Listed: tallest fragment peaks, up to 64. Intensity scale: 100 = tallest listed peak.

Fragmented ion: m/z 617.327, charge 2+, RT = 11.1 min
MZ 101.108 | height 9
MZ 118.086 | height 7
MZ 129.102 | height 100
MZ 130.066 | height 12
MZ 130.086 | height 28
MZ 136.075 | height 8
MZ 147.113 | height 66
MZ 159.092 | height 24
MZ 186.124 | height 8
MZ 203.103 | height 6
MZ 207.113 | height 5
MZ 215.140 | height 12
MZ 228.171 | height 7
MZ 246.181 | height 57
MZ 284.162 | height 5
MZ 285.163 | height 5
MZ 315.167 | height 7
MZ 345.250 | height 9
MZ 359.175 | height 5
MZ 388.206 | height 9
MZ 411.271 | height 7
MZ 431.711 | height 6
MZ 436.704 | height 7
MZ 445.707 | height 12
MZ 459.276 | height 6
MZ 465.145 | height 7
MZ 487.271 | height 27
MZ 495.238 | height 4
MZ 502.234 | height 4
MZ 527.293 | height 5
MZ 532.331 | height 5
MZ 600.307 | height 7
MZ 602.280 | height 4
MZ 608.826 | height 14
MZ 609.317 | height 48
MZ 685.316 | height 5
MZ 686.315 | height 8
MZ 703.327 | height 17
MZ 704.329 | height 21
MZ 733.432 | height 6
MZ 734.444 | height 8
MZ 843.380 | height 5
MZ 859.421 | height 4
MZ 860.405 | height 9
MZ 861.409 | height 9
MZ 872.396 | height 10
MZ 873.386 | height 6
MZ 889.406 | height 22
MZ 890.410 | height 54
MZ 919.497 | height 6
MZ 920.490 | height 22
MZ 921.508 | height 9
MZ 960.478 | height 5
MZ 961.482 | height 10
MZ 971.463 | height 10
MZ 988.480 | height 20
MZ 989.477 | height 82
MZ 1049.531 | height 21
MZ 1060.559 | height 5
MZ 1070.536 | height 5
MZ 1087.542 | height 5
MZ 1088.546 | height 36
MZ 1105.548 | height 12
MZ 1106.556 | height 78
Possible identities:
1. KGEGETTWVVK, almost certain
Chemical formula: C55H88N14O18
Calculated monoisotopic mass: 1232.6401 Da
Explained intensity: 40%
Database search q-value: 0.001
Source protein: Carbon monoxide dehydrogenase (SAMN02745218_01605, A0A1M4ZHV6)
Precursor neutral mass: 1232.639 Da
Explained peaks:
y1-H2O 129.102
y1 147.113
y2 246.181
y1-NH3 130.086
imm(W) 159.092
b8 889.406
b9 988.480
b7 703.327
y10 1105.548
a1 101.108
a8 861.409
y3 345.250
b2 186.124
y2-H2O 228.171
b3 315.167
y8 919.497
y6 733.432
b10 1087.542
a9 960.478
b7-H2O 685.316
b6 602.280

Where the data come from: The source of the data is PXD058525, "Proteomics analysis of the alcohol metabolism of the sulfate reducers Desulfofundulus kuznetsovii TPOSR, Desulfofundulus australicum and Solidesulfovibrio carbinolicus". Protein cleavage by trypsin. Instrument used: Orbitrap Exploris 480. Fragmentation used: HCD.